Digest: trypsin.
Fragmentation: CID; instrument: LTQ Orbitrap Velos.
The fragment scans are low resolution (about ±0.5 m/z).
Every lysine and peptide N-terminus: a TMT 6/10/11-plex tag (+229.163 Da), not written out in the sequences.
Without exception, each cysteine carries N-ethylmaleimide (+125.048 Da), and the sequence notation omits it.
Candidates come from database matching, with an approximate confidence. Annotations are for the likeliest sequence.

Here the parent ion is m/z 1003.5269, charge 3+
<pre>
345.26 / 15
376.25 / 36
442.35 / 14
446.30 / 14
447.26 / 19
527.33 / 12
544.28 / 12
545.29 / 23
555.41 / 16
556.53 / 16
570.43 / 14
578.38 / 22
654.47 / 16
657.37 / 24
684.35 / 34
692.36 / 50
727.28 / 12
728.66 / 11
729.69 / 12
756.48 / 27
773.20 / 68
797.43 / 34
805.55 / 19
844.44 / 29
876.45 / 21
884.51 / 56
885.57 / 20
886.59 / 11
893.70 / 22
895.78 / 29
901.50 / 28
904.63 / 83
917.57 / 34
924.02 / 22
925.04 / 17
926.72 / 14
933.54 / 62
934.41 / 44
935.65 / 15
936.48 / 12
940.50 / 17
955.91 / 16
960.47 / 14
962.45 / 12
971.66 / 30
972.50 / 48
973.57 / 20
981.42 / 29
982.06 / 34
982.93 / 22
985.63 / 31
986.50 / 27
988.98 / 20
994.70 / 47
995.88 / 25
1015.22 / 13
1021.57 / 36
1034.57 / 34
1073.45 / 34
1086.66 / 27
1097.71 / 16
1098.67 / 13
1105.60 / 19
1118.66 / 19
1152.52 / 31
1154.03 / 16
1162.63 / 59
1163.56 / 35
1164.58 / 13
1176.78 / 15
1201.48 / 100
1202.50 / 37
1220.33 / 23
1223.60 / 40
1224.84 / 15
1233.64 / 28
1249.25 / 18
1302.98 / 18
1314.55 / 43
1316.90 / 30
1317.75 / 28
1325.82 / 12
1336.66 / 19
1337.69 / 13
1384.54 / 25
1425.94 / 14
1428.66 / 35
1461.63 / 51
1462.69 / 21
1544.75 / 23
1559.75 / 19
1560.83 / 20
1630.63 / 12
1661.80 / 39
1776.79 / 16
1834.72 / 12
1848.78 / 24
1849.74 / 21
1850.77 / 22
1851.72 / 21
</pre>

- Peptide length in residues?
  The peptide has 24 residues.

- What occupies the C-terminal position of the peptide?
  K = lysine.

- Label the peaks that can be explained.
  [(376.25, "y1"), (544.28, "b3"), (555.41, "y13³⁺"), (570.43, "y3"), (657.37, "b4"), (684.35, "y4"), (756.48, "b5"), (773.20, "b13²⁺"), (797.43, "y5"), (876.45, "y14²⁺"), (884.51, "b6"), (885.57, "b6+i"), (893.70, "b15²⁺"), (904.63, "y15²⁺"), (962.45, "y16²⁺"), (985.63, "b17-H2O²⁺"), (994.70, "b17²⁺"), (1021.57, "y7"), (1086.66, "b8"), (1097.71, "b19-H2O²⁺"), (1152.52, "y8"), (1154.03, "b20-H2O²⁺"), (1176.78, "y20²⁺"), (1201.48, "b9"), (1202.50, "b9+i"), (1220.33, "b21²⁺"), (1223.60, "y9"), (1325.82, "y23²⁺"), (1336.66, "y10"), (1337.69, "y10+i"), (1544.75, "b13")]

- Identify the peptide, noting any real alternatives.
  ENALVQMADGSQAQLAMSHLNGHK
Assignment confidence: firm
Close rivals: none found

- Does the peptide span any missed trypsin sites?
  No missed sites.